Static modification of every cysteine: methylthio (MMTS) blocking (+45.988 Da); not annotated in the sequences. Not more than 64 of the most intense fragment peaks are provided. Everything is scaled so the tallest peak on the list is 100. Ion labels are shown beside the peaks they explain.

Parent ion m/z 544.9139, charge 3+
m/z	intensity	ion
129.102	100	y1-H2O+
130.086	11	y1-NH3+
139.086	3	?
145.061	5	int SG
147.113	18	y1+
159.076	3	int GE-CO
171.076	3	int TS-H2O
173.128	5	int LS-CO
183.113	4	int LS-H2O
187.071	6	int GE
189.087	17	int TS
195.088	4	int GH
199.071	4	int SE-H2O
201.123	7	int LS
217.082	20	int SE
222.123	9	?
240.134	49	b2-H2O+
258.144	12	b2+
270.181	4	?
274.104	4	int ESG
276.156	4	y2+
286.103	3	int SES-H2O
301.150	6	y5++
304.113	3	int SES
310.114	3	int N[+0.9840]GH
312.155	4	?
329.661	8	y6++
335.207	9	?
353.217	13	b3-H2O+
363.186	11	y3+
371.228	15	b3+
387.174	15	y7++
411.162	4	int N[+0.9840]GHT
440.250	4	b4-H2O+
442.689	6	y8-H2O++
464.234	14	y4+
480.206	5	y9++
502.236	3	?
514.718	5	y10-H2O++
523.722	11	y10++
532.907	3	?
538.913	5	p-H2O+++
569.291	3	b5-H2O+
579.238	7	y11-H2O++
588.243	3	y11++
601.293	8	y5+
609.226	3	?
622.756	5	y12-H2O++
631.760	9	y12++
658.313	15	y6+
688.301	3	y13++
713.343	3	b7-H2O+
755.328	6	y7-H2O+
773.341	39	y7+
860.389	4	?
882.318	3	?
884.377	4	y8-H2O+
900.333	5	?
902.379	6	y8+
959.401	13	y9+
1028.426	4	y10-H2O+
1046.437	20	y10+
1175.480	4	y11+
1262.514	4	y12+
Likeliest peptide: EKLSESGEN[+0.9840]GHTSEK
How sure: secure
Next best: none in contention
Calculated monoisotopic mass: 1631.7275 Da; Protein match: Uncharacterized protein (AXG93_4360s1130, A0A176W1C0); Residues: 250-264; Neutral mass: 1631.720 Da; Stretches of unproven order: E1-K2

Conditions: Sample species: Marchantia polymorpha. The proteins underwent trypsin digestion. Instrument: Orbitrap Exploris 480; fragmentation: HCD.